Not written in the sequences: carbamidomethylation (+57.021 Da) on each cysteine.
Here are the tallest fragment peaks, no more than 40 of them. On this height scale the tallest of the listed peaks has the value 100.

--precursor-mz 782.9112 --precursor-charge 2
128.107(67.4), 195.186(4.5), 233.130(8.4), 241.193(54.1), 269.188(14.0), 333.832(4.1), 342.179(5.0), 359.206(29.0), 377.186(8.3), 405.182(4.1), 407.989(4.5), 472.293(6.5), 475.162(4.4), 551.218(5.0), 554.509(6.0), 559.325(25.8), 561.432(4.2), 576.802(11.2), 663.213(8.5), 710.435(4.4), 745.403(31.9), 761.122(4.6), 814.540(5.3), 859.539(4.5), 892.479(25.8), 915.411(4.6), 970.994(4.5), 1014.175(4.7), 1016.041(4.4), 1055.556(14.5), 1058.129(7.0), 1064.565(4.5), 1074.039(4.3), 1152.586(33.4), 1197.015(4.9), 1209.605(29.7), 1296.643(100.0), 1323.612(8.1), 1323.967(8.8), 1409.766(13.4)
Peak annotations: 359.206 = y3, 472.293 = y4, 559.325 = y5, 745.403 = y6, 892.479 = y7, 1055.556 = y8, 1152.586 = y9, 576.802 = y9++, 1209.605 = y10, 1296.643 = y11, 269.188 = b2, 342.179 = y3-NH3, 128.107 = a1, 241.193 = a2, 405.182 = int. SGPY
Suggested sequence: (ac)-LLSGPYFWSLPSR
Conf.: 0.99
Modified residues: acetylation on the N-terminus; Calculated monoisotopic mass: 1563.8086 Da; Share of listed intensity explained: 76%; Bond coverage: 9 of 12; Neutral mass: 1563.808 Da

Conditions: Species: Homo sapiens. Peptides were generated by digestion with trypsin. Peptides were fragmented with HCD.